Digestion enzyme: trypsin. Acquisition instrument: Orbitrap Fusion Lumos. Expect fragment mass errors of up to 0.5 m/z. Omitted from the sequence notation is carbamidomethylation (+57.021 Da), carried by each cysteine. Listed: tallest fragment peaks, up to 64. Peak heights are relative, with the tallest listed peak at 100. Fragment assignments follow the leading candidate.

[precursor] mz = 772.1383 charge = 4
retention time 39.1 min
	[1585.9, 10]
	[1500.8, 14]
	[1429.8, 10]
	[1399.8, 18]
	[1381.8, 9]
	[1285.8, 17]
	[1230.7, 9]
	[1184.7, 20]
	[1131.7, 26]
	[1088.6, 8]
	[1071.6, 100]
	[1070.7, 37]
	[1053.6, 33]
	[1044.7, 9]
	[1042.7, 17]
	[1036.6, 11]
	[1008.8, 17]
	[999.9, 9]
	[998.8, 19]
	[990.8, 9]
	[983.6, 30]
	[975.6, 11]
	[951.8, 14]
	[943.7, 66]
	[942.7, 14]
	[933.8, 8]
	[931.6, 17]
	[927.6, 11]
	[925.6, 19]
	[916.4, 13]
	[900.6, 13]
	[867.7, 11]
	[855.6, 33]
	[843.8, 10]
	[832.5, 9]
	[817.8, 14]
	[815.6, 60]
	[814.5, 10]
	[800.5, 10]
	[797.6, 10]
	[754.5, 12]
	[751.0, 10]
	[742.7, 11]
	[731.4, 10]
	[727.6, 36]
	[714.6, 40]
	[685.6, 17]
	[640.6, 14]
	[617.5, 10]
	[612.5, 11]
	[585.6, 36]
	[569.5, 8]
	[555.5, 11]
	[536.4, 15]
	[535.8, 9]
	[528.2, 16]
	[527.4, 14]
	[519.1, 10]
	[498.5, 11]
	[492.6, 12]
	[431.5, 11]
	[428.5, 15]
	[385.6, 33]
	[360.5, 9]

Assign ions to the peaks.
{"y3": 385.6, "y4": 498.5, "y5": 585.6, "y6": 714.6, "y7": 815.6, "y8": 943.7, "y9": 1071.6, "y10": 1184.7, "y11": 1285.8, "y13": 1585.9, "y17(2+)": 1008.8, "b5": 555.5, "b6": 612.5, "b7": 727.6, "b8": 855.6, "b8(2+)": 428.5, "b9": 983.6, "b9(2+)": 492.6, "b10": 1070.7, "b10(2+)": 535.8, "b13": 1429.8, "b14": 1500.8, "b14(2+)": 751.0, "y7-18": 797.6, "y8-18": 925.6, "y12-18": 1381.8, "b17-18(2+)": 942.7, "a10": 1042.7, "b10-17 or y9-18": 1053.6, "y12 or b25(2+)": 1399.8}

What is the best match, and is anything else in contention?
GLRDLGDQQSPFDAWNTLQQTESLPLR (99%)

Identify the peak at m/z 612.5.
m/z 612.5, ion b6, the first 6 residues (GLRDLG), charge 1+.

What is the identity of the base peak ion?
At m/z 1071.6: y9, corresponding to the last 9 residues (QQTESLPLR), charge 1+.

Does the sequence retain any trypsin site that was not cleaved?
1, namely after R3.